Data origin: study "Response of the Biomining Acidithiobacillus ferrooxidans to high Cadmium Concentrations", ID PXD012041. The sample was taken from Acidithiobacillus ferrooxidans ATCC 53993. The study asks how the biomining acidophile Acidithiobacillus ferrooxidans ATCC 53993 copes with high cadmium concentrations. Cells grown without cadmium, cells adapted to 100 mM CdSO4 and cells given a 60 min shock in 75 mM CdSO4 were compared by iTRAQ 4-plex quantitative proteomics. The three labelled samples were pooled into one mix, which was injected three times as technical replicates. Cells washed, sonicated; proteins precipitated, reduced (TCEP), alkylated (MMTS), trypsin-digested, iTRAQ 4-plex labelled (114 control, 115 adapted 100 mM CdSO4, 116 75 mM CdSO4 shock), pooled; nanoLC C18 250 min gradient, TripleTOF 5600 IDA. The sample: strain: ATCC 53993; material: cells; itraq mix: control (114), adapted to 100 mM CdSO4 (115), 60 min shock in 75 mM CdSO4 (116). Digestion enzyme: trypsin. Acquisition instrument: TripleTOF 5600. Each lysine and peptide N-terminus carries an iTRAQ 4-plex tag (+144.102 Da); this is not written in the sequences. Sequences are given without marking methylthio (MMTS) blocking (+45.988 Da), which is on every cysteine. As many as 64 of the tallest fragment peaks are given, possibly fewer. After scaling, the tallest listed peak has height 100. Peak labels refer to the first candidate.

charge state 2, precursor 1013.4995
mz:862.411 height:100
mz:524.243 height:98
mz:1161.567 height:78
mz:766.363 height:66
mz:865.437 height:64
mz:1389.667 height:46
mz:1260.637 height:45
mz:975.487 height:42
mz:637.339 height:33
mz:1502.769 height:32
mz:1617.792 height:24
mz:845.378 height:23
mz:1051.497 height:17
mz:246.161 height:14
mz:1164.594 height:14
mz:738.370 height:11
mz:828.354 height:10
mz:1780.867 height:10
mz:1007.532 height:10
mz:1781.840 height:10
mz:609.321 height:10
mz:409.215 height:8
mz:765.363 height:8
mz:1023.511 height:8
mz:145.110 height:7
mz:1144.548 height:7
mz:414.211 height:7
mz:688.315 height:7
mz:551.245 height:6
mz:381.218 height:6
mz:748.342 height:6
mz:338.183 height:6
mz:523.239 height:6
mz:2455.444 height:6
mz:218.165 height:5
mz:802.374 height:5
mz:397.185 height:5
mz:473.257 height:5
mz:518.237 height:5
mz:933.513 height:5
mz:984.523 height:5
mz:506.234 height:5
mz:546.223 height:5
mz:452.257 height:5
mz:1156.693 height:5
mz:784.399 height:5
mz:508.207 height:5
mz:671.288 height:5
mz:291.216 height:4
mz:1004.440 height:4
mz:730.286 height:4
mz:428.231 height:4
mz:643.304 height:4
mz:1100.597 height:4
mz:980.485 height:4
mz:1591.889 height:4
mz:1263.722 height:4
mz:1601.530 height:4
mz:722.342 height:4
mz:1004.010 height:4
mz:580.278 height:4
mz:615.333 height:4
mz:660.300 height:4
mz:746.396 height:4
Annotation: 338.183 y2; 580.278 y4; 765.363 y6; 862.411 y7; 975.487 y8; 1161.567 y9; 1260.637 y10; 1389.667 y11; 1502.769 y12; 1617.792 y13; 1780.867 y14; 246.161 b1; 409.215 b2; 524.243 b3; 637.339 b4; 766.363 b5; 865.437 b6; 1051.497 b7; 1164.594 b8; 748.342 y6-NH3; 845.378 y7-NH3; 1144.548 y9-NH3; 506.234 b3-H2O; 218.165 a1; 381.218 a2; 738.370 a5; 145.110 whole tag
Potential peptides:
- TYDLEVWLPGQNQYR (high, 99%)
Elemental formula: C90[13C]3H136N23[15N]O27
Calculated monoisotopic mass: 2025.0078 Da
Matched intensity: 80%
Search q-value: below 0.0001
From protein: Serine--tRNA ligase (serS, B5EMC5)
Position in protein: 331-345
Organism: Acidithiobacillus ferrooxidans
Order taken from the database: G10-Q11, N12-Q13, Y14-R15